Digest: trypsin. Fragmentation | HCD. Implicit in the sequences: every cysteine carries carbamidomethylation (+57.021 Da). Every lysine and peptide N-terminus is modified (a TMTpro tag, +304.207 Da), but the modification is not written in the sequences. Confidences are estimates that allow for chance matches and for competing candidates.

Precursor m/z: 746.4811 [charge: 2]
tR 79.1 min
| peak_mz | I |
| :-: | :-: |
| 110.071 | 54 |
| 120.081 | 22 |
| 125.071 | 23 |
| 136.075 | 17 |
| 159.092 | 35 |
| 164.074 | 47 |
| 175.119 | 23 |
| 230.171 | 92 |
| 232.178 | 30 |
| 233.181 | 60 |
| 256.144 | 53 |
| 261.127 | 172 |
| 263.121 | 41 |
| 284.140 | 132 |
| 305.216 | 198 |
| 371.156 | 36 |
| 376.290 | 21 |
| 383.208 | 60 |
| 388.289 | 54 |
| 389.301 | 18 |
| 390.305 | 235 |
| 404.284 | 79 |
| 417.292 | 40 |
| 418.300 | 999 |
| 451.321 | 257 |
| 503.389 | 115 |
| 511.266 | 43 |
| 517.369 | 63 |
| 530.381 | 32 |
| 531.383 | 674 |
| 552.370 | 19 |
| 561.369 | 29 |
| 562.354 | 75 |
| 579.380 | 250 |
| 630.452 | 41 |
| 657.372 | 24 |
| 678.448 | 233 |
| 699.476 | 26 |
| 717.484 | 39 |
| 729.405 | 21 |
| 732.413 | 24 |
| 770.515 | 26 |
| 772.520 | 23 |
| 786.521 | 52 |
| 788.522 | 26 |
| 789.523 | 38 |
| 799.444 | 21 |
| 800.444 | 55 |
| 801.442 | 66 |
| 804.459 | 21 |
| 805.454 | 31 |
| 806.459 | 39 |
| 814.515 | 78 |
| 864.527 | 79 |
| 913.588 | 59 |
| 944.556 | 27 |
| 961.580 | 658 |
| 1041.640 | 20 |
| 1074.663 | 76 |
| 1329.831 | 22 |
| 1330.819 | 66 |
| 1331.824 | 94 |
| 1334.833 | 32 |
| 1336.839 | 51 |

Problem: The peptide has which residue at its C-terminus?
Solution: Lysine [K].

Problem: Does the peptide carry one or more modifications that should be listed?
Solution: None to report.

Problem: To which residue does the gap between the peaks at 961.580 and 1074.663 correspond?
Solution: The gap comes to 113.083. The residue that fits is leucine or isoleucine (L/I), residue mass 113.084.

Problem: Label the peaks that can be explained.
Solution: immonium W (159.092) | int(PW-CO) (256.144) | int(PW) (284.140) | whole tag (305.216) | int(PWV) (383.208) | a1 (390.305) | b1 (418.300) | y1 (451.321) | a2 (503.389) | int(PWVQ) (511.266) | b2 (531.383) | y2-H2O (561.369) | y2-NH3 (562.354) | y2 (579.380) | y3 (678.448) | a4 (786.521) | b4 (814.515) | y4 (864.527) | b5 (913.588) | y5-NH3 (944.556) | y5 (961.580) | b6 (1041.640) | y6 (1074.663)

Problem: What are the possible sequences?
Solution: LIPWVQK
Estimated confidence: 99%